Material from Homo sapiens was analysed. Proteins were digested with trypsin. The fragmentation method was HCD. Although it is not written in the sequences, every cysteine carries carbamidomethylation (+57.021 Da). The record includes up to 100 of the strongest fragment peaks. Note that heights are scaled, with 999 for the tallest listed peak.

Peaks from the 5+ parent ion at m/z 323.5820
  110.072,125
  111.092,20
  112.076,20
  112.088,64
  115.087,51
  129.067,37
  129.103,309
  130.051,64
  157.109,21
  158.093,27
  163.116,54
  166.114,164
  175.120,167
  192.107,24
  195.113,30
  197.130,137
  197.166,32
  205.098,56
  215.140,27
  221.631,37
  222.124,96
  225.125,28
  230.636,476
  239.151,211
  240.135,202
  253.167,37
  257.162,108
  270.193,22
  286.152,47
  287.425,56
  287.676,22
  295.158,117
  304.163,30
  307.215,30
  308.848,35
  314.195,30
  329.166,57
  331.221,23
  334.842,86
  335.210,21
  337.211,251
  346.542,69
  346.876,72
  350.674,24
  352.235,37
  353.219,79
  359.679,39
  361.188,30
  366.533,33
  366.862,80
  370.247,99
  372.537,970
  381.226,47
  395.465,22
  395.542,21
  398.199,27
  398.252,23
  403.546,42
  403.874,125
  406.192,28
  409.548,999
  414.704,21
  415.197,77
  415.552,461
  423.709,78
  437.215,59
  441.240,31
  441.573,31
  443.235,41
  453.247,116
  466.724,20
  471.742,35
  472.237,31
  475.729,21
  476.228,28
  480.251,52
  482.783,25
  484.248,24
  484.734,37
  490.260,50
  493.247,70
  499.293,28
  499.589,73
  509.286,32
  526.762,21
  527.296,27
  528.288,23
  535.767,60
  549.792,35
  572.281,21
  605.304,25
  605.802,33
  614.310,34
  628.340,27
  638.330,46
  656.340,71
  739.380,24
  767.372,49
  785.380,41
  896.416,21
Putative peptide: KQLELRQEEERR - 0.99
PTMs: none; Formula: C66H116N24O23; Monoisotopic mass: 1612.8645 Da; Mass error: +5.6 ppm; Matched intensity: 50%; Protein: Non-POU domain-containing octamer-binding protein (NONO, Q15233); Order taken from the database: K1-Q2
Peak identities:
R-NH3 immonium	112.088
y1-H2O	157.109
y1-NH3	158.093
y2++	166.114
y1	175.120
y3-H2O++	221.631
y3-NH3++	222.124
y3++	230.636
b2-H2O	239.151
b2-NH3	240.135
b2	257.162
internal-LR	270.193
y4-H2O++	286.152
y4++	295.158
y2-NH3	314.195
y2	331.221
y7+++	334.842
y5-H2O++	350.674
b3-H2O	352.235
b3-NH3	353.219
y5++	359.679
b3	370.247
y8+++	372.537
internal-LRQ	398.252
y6-H2O++	414.704
y6-NH3++	415.197
y9+++	415.552
y6++	423.709
y3-NH3	443.235
y10+++	453.247
y7-NH3++	493.247
b4	499.293
internal-ELRQ	527.296
y8-NH3++	549.792
y4-NH3	572.281
y9-NH3++	614.310